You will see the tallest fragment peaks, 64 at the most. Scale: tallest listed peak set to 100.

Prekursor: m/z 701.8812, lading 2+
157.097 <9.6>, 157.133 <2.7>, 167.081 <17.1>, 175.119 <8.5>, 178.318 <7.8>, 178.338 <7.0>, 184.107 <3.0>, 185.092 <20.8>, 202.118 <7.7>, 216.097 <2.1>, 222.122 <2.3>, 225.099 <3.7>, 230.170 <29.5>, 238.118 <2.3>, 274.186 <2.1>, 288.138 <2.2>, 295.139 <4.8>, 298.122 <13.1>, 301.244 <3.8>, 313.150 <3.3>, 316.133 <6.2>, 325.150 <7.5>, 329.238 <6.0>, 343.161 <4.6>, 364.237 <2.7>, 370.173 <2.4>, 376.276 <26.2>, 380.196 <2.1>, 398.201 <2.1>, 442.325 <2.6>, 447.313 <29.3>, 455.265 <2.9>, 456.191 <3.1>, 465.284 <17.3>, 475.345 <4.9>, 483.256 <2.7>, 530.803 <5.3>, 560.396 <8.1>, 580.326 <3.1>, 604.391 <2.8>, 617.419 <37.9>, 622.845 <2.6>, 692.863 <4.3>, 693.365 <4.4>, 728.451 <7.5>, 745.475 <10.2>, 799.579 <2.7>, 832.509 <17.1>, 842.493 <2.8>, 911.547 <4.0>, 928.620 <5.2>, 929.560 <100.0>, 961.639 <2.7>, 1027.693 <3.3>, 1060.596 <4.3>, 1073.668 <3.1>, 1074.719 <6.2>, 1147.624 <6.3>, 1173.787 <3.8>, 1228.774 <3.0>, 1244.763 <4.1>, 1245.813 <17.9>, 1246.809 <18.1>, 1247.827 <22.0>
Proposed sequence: SAPSMPSQGLAK[TMT6plex]
Assignment confidence: very strong
Competing matches: n/a
Mods: a TMT 6/10/11-plex tag on K12
Calculated mass: 1401.7489 Da
Error: -0.7 ppm
Backbone bonds with an ion: 10 of 11
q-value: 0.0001
Species: Homo sapiens
Observed mass: 1401.748 Da
Stretches of unproven order: S1-A2
Assignments:
mz,ion
157.097,internal PS-CO
167.081,internal PS-H2O
185.092,internal PS
216.097,internal SQ
230.170,tag ion
238.118,b3-H2O
295.139,internal PSQ-H2O
298.122,internal PSM-H2O
313.150,internal PSQ
316.133,internal PSM
325.150,b4-H2O
343.161,b4
370.173,internal PSQG
376.276,y1
447.313,y2
456.191,b5-H2O
465.284,y7++
483.256,internal PSQGL
530.803,y8++
560.396,y3
617.419,y4
622.845,y10++
693.365,precursor-NH3++
728.451,y5-NH3
745.475,y5
832.509,y6
911.547,y7-H2O
929.560,y7
1060.596,y8
1147.624,y9

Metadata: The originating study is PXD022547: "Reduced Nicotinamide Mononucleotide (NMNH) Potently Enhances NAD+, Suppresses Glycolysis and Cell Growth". The specimen is from Homo sapiens. Sample conditions: material: cultured cells. Cleavage enzyme: trypsin. Instrument: Orbitrap Fusion Lumos, HCD.